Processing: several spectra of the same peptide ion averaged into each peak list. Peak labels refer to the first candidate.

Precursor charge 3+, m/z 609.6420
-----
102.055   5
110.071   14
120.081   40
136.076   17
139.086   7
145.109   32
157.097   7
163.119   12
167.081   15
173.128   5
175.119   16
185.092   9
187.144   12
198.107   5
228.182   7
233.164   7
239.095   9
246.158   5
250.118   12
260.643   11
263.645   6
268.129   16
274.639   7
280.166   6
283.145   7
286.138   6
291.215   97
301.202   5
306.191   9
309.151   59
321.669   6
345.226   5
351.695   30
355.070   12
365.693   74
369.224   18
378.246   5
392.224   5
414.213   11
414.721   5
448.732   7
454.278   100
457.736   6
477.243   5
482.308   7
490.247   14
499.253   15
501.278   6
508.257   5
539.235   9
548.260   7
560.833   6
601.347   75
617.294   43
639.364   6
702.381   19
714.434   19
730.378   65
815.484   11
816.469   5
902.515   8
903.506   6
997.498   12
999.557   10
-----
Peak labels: 291.215 y1; 454.278 y2; 601.347 y3; 714.434 y4; 815.484 y5; 902.515 y6; 999.557 y7; 301.202 b1; 548.260 b3; 274.639 b3^2+; 617.294 b4-H3PO4; 309.151 b4-H3PO4^2+; 730.378 b5-H3PO4; 365.693 b5-H3PO4^2+; 414.213 b6-H3PO4^2+; 457.736 b7-H3PO4^2+; 508.257 b8-H3PO4^2+; 157.097 internal-PS-CO; 167.081 internal-PS-H2O; 185.092 internal-PS; 268.129 internal-PST-H2O; 286.138 internal-PST; 120.081 imm(F); 136.076 imm(Y); 145.109 whole tag; 414.721 b6-H3PO4^2+ isotope; 903.506 y6 isotope
Candidate peptides:
* (+144.10)-RSC(+57.02)S(+79.97)LPSTLFYK(+144.10) (prob. 0.98)
Modified residues: an iTRAQ 4-plex tag on the N-terminus, carbamidomethylation on C3, phosphorylation on S4 and an iTRAQ 4-plex tag on K12
Chemical formula: C73[13C]6H128N19[15N]2O24PS
Monoisotopic mass: 1825.9041 Da
Intensity explained: 69%
Residues the ladder does not order: S2-C3, S4-L5

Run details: Sampled organism(s): Mus musculus. Fragmentation method: HCD.